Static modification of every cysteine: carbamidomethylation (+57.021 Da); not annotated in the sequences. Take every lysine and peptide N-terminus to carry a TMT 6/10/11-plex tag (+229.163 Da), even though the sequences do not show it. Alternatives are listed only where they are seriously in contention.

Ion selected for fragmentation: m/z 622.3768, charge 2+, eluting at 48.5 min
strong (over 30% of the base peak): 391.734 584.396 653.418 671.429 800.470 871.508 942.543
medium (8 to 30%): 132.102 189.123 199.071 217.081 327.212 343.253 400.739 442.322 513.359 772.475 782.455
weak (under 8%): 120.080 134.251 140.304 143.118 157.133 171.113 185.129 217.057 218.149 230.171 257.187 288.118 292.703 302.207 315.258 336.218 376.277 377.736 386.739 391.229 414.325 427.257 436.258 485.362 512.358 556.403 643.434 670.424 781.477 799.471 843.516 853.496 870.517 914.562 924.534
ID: LVAASQ[Deamidated]AALGL
Posterior probability: 99%
Calculated mass: 1242.7386 Da; Intensity explained: 81%; Cleavages seen: 10 of 10; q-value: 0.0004; From protein: Albumin (ALB, P02768); Neutral mass: 1242.739 Da; Order taken from the database: none
Matched peaks: 800.470 is b6 | 871.508 is b7 | 584.396 is b4 | 942.543 is b8 | 653.418 is b5-18 | 671.429 is b5 | 513.359 is b3 | 199.071 is internal SQ[Deamidated]-18 | 442.322 is b2 | 189.123 is y2 | 782.455 is b6-18 | 343.253 is b1 | 772.475 is a6 | 217.081 is internal SQ[Deamidated] | 132.102 is y1 | 171.113 is y2-18 | 230.171 is intact tag | 843.516 is a7 | 157.133 is internal AL-28 | 185.129 is internal AL | 414.325 is a2 | 924.534 is b8-18 | 302.207 is y3 | 288.118 is internal ASQ[Deamidated] | 853.496 is b7-18 | 643.434 is a5 | 556.403 is a4 | 485.362 is a3 | 315.258 is a1

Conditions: Source organism: Homo sapiens. Experimental condition: material: vitreous humor. The peptides come from proteins digested with trypsin. Fragmentation was carried out by HCD, with Orbitrap Exploris 480 as the instrument.